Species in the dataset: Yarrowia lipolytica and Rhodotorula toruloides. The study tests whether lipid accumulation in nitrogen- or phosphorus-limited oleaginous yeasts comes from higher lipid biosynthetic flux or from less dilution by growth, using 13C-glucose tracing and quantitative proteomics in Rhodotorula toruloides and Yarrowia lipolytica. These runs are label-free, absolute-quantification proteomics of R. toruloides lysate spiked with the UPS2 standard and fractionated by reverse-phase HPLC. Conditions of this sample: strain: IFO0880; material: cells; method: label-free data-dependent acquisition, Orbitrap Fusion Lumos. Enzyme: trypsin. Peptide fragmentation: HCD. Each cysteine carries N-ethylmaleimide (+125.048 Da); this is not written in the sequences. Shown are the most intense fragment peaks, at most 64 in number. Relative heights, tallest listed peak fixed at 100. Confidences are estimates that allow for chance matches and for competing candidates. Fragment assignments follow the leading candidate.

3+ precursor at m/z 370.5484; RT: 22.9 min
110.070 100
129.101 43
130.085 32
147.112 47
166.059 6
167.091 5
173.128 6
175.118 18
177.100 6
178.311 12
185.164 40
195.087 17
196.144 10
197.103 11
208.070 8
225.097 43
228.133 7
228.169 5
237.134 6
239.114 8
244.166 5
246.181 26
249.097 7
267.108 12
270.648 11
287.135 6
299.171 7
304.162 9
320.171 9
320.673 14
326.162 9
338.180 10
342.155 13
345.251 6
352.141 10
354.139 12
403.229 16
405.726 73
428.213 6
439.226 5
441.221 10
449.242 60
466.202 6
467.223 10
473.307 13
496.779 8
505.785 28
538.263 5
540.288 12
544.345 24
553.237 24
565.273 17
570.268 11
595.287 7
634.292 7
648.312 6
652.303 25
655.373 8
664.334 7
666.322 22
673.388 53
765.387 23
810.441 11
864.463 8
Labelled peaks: y1 at 147.112, y2 at 246.181, y3 at 345.251, y3++ at 173.128, y5 at 473.307, y6 at 544.345, y7 at 673.388, y8 at 810.441, y8++ at 405.726, y9++ at 449.242, y10++ at 505.785, b8 at 765.387, b9 at 864.463, y1-H2O at 129.101, y1-NH3 at 130.085, y2-H2O at 228.169, y7-H2O at 655.373, y10-H2O++ at 496.779, a2 at 185.164, internal SH-CO at 197.103, internal SH at 225.097, internal GAV at 228.133, internal HE-CO at 239.114, internal HE-H2O at 249.097, internal HE at 267.108, internal AGAV at 299.171, internal LSH-H2O at 320.171, internal LSH at 338.180, internal SHE at 354.139, internal LSHE at 467.223, imm. H at 110.070
Assignment: VLSHEAGAVVK, near certain, 99%
Chemical formula: C49H84N14O15
Theoretical neutral mass: 1108.6241 Da
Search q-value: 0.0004
Observed mass: 1108.623 Da
Order not shown by the fragments: G7-A8